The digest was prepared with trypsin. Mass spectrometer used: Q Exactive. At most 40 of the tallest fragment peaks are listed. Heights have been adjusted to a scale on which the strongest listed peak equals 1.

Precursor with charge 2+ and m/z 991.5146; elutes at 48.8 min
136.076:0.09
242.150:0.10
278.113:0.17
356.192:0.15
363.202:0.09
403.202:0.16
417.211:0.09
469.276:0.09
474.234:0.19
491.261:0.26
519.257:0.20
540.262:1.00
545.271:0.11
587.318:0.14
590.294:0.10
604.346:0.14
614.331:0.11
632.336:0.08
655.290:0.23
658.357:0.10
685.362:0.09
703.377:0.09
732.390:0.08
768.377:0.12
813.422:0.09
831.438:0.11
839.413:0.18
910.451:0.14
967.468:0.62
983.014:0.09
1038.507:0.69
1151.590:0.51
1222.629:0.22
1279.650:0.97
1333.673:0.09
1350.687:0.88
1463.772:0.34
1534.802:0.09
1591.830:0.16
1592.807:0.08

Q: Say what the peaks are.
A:
m/z 403.202: y3 +NNR
m/z 540.262: y4 +H
m/z 655.290: y5 +D
m/z 768.377: y6 +I
m/z 839.413: y7 +A
m/z 910.451: y8 +A
m/z 967.468: y9 +G
m/z 1038.507: y10 +A
m/z 1151.590: y11 +L
m/z 1222.629: y12 +A
m/z 1279.650: y13 +G
m/z 1350.687: y14 +A
m/z 1463.772: y15 +L
m/z 732.390: y15++
m/z 1534.802: y16 +A
m/z 1591.830: y17 +G
m/z 278.113: b3 +YGG
m/z 519.257: b6 +LGA
m/z 632.336: b7 +L
m/z 703.377: b8 +A
m/z 831.438: b10 +GA
m/z 614.331: b7-H2O
m/z 685.362: b8-H2O
m/z 813.422: b10-H2O
m/z 491.261: a6
m/z 604.346: a7
m/z 242.150: internal LGA
m/z 136.076: Imm-Y

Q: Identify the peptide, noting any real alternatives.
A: YGGLGALAGALAGAAIDHNNR, secure

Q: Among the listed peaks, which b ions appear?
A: b3, b6, b7, b8 and b10.

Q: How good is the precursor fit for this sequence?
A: Calculated m/z: 991.5138; error: +0.8 ppm.